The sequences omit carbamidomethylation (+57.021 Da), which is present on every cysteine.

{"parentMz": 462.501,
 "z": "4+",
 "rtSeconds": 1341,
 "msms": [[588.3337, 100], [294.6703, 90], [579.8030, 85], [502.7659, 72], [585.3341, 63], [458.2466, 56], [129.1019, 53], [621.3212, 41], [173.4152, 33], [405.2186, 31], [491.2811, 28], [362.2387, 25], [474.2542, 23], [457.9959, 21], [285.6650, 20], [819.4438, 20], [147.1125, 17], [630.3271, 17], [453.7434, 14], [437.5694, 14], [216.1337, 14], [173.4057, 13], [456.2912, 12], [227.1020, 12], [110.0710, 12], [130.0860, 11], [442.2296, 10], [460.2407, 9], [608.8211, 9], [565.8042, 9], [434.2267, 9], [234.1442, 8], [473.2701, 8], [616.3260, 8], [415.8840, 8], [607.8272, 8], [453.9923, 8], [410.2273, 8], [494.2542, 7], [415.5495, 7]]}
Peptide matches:
1. RVSLEPHQGPGTPESKK | 99%
PTMs: none
Chemical formula: C79H131N25O26
Matched intensity: 82%
Bond coverage: 10 of 16
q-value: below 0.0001
Organism: Homo sapiens
Order taken from the database: R1-L4, P6-H7, P10-G11, S15-K16
Ion assignments: [(110.0710, "imm. H"), (129.1019, "y_1-H2O"), (130.0860, "y_1-NH3"), (147.1125, "y_1"), (216.1337, "internal SK"), (227.1020, "internal EP"), (285.6650, "y_5-H2O(2+)"), (294.6703, "y_5(2+)"), (362.2387, "y_3"), (410.2273, "b_7(2+)"), (442.2296, "y_9-NH3(2+)"), (456.2912, "b_4"), (457.9959, "precursor-H2O(4+)"), (458.2466, "precursor-NH3(4+)"), (473.2701, "y_4-H2O"), (474.2542, "b_8(2+)"), (491.2811, "y_4"), (494.2542, "b_9-NH3(2+)"), (502.7659, "b_9(2+)"), (579.8030, "b_11(2+)"), (585.3341, "b_5"), (588.3337, "y_5"), (616.3260, "precursor(3+)"), (621.3212, "b_12-H2O(2+)"), (630.3271, "b_12(2+)"), (819.4438, "b_7")]

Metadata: This sample is of Homo sapiens origin. Proteolytic enzyme: trypsin. Peptides were fragmented with HCD and the spectra were recorded on Orbitrap Fusion.